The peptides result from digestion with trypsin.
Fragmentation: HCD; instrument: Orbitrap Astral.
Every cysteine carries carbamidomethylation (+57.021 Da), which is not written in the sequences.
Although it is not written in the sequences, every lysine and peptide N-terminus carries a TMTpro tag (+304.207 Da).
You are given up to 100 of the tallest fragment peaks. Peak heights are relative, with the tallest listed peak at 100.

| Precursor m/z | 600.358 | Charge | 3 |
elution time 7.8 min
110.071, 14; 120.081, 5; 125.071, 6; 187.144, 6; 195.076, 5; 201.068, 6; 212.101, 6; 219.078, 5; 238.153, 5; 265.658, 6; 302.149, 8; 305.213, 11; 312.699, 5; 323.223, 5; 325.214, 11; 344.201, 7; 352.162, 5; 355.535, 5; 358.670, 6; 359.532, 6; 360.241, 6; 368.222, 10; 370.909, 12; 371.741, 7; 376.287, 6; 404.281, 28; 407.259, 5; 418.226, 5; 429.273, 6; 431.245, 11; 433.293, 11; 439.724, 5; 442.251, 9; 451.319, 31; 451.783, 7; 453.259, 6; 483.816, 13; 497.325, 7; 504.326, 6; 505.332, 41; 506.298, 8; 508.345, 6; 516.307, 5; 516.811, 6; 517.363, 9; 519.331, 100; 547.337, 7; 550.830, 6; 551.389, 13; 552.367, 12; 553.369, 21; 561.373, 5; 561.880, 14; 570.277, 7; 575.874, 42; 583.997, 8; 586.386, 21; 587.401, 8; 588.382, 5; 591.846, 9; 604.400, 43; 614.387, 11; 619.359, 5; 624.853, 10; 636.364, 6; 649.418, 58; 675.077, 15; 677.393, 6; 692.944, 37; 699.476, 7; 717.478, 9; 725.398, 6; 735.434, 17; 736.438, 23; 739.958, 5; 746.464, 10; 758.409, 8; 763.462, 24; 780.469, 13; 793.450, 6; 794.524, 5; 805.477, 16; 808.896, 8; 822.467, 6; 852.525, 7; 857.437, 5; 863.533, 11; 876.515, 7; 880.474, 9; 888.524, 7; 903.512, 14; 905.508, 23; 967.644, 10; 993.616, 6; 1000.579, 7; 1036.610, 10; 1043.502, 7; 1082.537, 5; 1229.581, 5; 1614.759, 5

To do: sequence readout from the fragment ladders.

The precursor appears at m/z 600.358 with charge 3+; its neutral mass is 1798.052 Da.

y fragments, read from the C-terminus, starting with one water and one proton (19.018):
y1 451.319: +432.301 = K(+304.21)
y2 552.367: +101.048 = T
y3 649.418: +97.051 = P
y4 763.462: +114.044 = N
From the last y ion up to MH+: 1035.60 = a gap that this step does not resolve

b series from the N-terminal end, starting value H+ (1.007):
b1 404.281: +403.274 = V with the terminal +304.21
b2 505.332: +101.051 = T
b3 604.400: +99.068 = V
b4 735.434: +131.034 = M
b5 822.467: +87.033 = S
b7 1036.610: +214.143 = a gap that may be L/I + T (this step gives no order)

These steps get as far as VTVMS(214.143 Da)NPTK, leaving the gaps open.

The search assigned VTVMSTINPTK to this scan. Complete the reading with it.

TI accounts for the 214.143 gap (calc. 214.132).
Calculated mass 1798.052 Da; observed 1798.052 Da.

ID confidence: near certain, 99%
Peak labels: [(305.213, "whole tag"), (325.214, "y3(2+)"), (376.287, "a1"), (404.281, "b1"), (451.319, "y1"), (505.332, "b2"), (552.367, "y2"), (586.386, "b3-H2O"), (604.400, "b3"), (649.418, "y3"), (735.434, "b4"), (763.462, "y4"), (822.467, "b5"), (905.508, "b6-H2O"), (1036.610, "b7")]